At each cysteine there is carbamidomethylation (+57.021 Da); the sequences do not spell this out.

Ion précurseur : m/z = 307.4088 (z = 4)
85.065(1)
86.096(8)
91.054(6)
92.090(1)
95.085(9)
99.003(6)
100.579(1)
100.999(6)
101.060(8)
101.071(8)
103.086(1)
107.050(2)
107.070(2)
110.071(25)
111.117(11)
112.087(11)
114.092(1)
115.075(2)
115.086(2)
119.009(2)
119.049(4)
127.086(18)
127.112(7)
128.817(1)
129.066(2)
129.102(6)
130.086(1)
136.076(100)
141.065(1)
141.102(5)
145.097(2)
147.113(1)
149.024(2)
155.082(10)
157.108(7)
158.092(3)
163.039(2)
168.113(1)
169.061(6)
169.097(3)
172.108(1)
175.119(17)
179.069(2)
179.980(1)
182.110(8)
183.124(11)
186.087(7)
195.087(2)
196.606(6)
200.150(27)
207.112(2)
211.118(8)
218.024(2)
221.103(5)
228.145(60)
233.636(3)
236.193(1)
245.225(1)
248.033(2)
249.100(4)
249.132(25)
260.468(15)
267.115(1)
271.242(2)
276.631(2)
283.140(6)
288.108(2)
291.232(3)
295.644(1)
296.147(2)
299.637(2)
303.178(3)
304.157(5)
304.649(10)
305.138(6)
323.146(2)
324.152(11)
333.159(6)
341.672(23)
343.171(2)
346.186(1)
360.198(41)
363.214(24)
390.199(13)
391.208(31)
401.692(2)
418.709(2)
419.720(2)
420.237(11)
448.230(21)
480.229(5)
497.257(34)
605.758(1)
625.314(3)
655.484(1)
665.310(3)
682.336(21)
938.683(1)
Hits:
1. RAYGPGQHGQR	0.99
PTMs: none
Monoisotopic mass: 1225.6065 Da
Share of listed intensity explained: 74%
Measured neutral mass: 1225.606 Da
Identified fragments: [(101.071, "immonium Q"), (110.071, "immonium H"), (112.087, "immonium R-NH3"), (127.086, "internal GP-CO"), (136.076, "immonium Y"), (155.082, "internal GP"), (157.108, "y_1-H2O+"), (158.092, "y_1-NH3+"), (175.119, "y_1+"), (186.087, "internal GQ"), (195.087, "internal HG"), (200.150, "a_2+"), (211.118, "b_2-NH3+"), (228.145, "b_2+"), (249.132, "y_4++"), (260.468, "y_7+++"), (283.140, "internal PGQ"), (303.178, "y_2+"), (304.649, "y_5-NH3++"), (323.146, "internal GQH"), (333.159, "y_6-NH3++"), (341.672, "y_6++"), (343.171, "y_3-NH3+"), (360.198, "y_3+"), (363.214, "a_3+"), (390.199, "y_7++"), (391.208, "b_3+"), (418.709, "y_8++"), (420.237, "a_4+"), (448.230, "b_4+"), (480.229, "y_4-NH3+"), (497.257, "y_4+"), (625.314, "y_5+"), (665.310, "y_6-NH3+"), (682.336, "y_6+")]

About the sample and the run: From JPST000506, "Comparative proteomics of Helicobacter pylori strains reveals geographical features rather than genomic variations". Enzymatic digestion was performed using trypsin.